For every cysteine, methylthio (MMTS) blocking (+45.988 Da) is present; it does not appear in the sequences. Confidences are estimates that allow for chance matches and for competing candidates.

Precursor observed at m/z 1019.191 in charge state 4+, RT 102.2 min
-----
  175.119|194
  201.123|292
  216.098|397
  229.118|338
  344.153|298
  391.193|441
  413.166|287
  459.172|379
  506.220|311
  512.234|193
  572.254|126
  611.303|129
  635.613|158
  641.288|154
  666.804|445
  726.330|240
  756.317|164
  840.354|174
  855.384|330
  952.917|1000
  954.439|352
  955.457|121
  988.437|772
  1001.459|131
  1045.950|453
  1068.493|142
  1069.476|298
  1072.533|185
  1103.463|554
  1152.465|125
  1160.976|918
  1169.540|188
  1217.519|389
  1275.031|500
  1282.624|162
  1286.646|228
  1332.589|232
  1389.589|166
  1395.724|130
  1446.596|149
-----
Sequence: SQQPEADVVDIDDLDLDDDAPQTMDERPESIDDSER
Confidence in the match: 0.99
Other possibilities: none
Modified residues: none | Explained intensity: 82% | Backbone bonds with an ion: 19 of 35 | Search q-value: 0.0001 | Organism: Marchantia polymorpha | Precursor neutral mass: 4072.735 Da | Residues whose order the peaks leave open: S1-Q2, P4-A6, V9-D10, D12-L14, P21-Q22, T23-D25, E26-D32, S34-E35
Ion assignments:
-----
  175.119|194 y1+
  201.123|292 internal SI
  216.098|397 b2+
  229.118|338 internal DI
  344.153|298 b3+
  391.193|441 y3+
  413.166|287 internal PEAD
  459.172|379 internal DIDD
  506.220|311 y4+
  512.234|193 internal PEADV
  572.254|126 ?
  611.303|129 internal PEADVV
  635.613|158 y16+++
  641.288|154 b6+
  666.804|445 y11++
  726.330|240 ?
  756.317|164 b7+
  840.354|174 y14++
  855.384|330 b8+
  952.917|1000 y16++
  954.439|352 ?
  955.457|121 ?
  988.437|772 y17++
  1001.459|131 ?
  1045.950|453 y18++
  1068.493|142 ?
  1069.476|298 b10+
  1072.533|185 ?
  1103.463|554 y19++
  1152.465|125 y20-NH3++
  1160.976|918 y20++
  1169.540|188 ?
  1217.519|389 y21++
  1275.031|500 y22++
  1282.624|162 ?
  1286.646|228 ?
  1332.589|232 y11+
  1389.589|166 ?
  1395.724|130 ?
  1446.596|149 y25++
-----

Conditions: Species: Marchantia polymorpha. Proteins were cut into peptides with trypsin. Data were collected with HCD fragmentation on Orbitrap Exploris 480.